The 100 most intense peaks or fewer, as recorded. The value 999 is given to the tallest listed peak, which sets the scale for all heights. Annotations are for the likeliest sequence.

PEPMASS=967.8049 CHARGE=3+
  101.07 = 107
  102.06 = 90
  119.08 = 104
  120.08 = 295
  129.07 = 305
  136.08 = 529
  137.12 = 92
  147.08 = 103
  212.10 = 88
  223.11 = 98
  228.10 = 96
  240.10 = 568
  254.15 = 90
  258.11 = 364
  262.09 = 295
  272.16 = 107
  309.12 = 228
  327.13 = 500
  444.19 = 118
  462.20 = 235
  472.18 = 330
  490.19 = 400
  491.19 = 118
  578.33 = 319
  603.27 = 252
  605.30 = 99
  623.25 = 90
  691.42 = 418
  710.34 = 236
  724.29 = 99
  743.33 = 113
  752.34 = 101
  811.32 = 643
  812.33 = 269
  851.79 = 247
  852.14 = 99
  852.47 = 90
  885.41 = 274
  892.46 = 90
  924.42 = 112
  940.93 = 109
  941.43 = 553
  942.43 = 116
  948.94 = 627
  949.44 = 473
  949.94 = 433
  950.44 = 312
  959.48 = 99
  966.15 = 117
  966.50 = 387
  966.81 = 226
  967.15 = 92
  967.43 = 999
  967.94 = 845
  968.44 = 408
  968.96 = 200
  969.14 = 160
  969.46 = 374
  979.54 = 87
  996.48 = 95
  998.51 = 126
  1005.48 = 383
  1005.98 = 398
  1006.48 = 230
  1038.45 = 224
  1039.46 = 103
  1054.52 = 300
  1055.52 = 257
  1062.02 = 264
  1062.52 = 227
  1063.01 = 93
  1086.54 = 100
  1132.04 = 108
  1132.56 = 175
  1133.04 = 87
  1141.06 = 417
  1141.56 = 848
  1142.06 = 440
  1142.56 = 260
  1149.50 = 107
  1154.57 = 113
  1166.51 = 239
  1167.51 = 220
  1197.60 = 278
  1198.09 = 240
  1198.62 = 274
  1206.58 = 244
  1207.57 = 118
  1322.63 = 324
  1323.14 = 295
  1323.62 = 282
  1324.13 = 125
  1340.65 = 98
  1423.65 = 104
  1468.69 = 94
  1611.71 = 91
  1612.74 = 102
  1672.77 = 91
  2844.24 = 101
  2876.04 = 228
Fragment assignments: y5 (623.25), y6 (724.29), y7 (811.32), y8 (924.42), y9 (1038.45), y10 (1166.51), y12 (1322.63), y13 (1423.65), y15 (1611.71), y18 2+ (948.94), y19 2+ (1005.48), y20 2+ (1062.02), y22 2+ (1141.06), y23 2+ (1197.60), b2 (258.11), b8 (892.46), y10-NH3 (1149.50), y19-H2O 2+ (996.48), y22-H2O 2+ (1132.04), y22-NH3 2+ (1132.56), b2-H2O (240.10), b3-H2O (327.13), b4-H2O (490.19), b5-H2O (603.27), a1 (102.06), int(LGT-H2O) (254.15), int(LGT) (272.16), imm. Q (101.07), imm. Y (136.08), b4-H2O iso1 (491.19), y7 iso1 (812.33), y18 2+ iso1 (949.44), y18 2+ iso2 (949.94), y18 2+ iso3 (950.44), y20 2+ iso1 (1062.52), y22 2+ iso1 (1141.56), y22 2+ iso2 (1142.06), y22 2+ iso3 (1142.56), y10 iso1 (1167.51)
Suggested sequence: EQSYLGTLLGLDSTTGVQNISTNEHHS
Probability correct: 0.99
Modifications: none; Formula: C122H193N35O47; Mass error: +4.8 ppm; Bonds covered: 15 of 26; From protein: Zinc finger and BTB domain-containing protein 41 (ZBTB41, Q5SVQ8); Location: 883-909; Species: Homo sapiens; Stretches of unproven order: E1-Q2, S3-Y4, G6-T7, G10-D12, S13-T14, G16-V17, N23-S27

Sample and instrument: Sample origin: Homo sapiens. Sample conditions: material: prostate tissue (FFPE radical prostatectomy); extract: whole cell protein extract, SAX fractionated; method: Super-SILAC spike-in reference, Q Exactive. The fragments were produced by HCD.